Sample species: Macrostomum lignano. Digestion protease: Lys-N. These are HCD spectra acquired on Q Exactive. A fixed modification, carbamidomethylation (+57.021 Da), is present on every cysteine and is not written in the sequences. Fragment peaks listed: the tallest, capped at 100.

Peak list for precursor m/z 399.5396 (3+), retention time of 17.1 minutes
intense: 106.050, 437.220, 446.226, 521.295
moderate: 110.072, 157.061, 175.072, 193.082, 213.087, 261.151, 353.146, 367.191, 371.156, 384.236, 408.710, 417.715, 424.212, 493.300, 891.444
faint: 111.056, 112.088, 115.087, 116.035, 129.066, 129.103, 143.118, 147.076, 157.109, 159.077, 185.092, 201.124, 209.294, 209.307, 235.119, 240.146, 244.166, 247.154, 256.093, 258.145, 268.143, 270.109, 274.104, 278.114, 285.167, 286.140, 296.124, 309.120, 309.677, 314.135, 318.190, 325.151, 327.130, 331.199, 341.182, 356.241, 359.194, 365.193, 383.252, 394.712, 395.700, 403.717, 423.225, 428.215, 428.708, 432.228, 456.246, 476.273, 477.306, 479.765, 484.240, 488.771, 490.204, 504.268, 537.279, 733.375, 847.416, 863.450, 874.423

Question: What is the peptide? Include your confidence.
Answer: RQVHPDTGISS
P(correct): 99%
Next best: none close

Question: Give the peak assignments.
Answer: y1 = 106.050, H immonium = 110.072, R-NH3 immonium = 112.088, internal TG = 159.077, y2-H2O = 175.072, internal PD-CO = 185.092, y2 = 193.082, internal IS = 201.124, internal PD = 213.087, internal HP = 235.119, internal DTG-H2O = 256.093, internal GIS = 258.145, b4++ = 261.151, b2-NH3 = 268.143, internal DTG = 274.104, b2 = 285.167, internal PDT-H2O = 296.124, b5++ = 309.677, internal PDT = 314.135, a3 = 356.241, internal TGIS = 359.194, internal QVH = 365.193, b6++ = 367.191, internal PDTG = 371.156, b3 = 384.236, b7-H2O++ = 408.710, b7++ = 417.715, b8-H2O++ = 437.220, b8++ = 446.226, internal PDTGI = 484.240, a4 = 493.300, b4-NH3 = 504.268, b4 = 521.295, b10-H2O++ = 537.279, b6 = 733.375, a8 = 863.450, b8-NH3 = 874.423, b8 = 891.444

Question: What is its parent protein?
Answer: Histone H2B (A0A1I8IDS8), residues 261 to 271 (not unique: other genes encoding it, 7).

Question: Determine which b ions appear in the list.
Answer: b2, b3, b4, b5, b6, b7 and b8.